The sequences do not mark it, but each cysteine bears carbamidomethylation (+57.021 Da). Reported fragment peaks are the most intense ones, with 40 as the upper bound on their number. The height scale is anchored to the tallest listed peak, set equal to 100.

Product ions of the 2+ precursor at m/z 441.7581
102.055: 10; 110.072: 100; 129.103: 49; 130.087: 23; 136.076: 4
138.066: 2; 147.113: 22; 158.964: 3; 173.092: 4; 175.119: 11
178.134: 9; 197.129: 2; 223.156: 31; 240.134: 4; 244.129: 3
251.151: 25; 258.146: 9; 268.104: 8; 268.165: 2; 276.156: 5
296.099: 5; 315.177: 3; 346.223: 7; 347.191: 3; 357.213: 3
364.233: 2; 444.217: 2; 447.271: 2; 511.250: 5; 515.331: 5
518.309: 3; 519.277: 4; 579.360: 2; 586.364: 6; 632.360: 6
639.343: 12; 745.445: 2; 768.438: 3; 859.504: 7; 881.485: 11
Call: HLLTAAEK
Confidence: 0.99
Other candidates: none found
Modified residues: none
Formula: C39H67N11O12
Monoisotopic mass: 881.4971 Da
Precursor mass error: +5.2 ppm
Cleavages seen: 6 of 7
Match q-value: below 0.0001
Protein: Betaine/carnitine/choline transporter (BCCT) family transporter (HMPREF9195_01019, A0AA87TF80)
Residues: 139-146
Stretches of unproven order: T4-A5
Marked peaks:
147.113 → y1
276.156 → y2
347.191 → y3
519.277 → y5
632.360 → y6
745.445 → y7
251.151 → b2
364.233 → b3
129.103 → y1-H2O
130.087 → y1-NH3
258.146 → y2-H2O
346.223 → b3-H2O
447.271 → b4-H2O
518.309 → b5-H2O
223.156 → a2
173.092 → TA internal
244.129 → TAA internal
357.213 → LTAA internal
102.055 → imm E
110.072 → imm H

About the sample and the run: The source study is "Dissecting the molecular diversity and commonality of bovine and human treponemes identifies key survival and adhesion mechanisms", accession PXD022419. Conditions of this sample: material: cell pellet. Protein digestion was performed with trypsin. For these measurements the instrument was Q Exactive.